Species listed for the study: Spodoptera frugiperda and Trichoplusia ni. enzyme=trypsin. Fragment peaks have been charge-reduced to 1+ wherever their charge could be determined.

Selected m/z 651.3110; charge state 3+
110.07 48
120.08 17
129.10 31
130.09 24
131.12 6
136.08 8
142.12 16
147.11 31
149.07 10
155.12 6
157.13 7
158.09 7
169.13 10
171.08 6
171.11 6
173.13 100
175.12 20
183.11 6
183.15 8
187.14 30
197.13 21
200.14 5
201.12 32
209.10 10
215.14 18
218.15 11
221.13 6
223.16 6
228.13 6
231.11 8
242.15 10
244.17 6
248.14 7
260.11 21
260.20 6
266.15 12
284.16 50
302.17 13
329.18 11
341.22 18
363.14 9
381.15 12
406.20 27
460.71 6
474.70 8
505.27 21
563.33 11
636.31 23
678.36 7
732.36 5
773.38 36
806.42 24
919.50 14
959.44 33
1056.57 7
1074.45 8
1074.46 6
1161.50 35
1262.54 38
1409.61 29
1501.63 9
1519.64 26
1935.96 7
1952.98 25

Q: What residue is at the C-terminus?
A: Arginine (R).

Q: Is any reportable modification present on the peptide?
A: No, none.

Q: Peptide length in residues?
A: It has 18 residues.

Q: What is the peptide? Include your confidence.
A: ITSLQFTSDGEHMVSSGR, almost certain, 99%

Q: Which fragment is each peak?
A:
Imm-H 110.07
Imm-F 120.08
y1-NH3 158.09
int. SL-CO 173.13
y1 175.12
int. SL-H2O 183.11
a2 187.14
b2-H2O 197.13
int. SL 201.12
b2 215.14
int. LQ 242.15
b3-H2O 284.16
b3 302.17
int. SLQ 329.18
y4 406.20
y5 505.27
y6 636.31
y7 773.38
y9 959.44
y10 1074.46
y11 1161.50
y12 1262.54
y13 1409.61

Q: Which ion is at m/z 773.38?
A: Ion: y7. m/z: 773.38. Corresponds to the last 7 residues (HMVSSGR), charge 1+.

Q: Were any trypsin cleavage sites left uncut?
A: Missed sites: 0.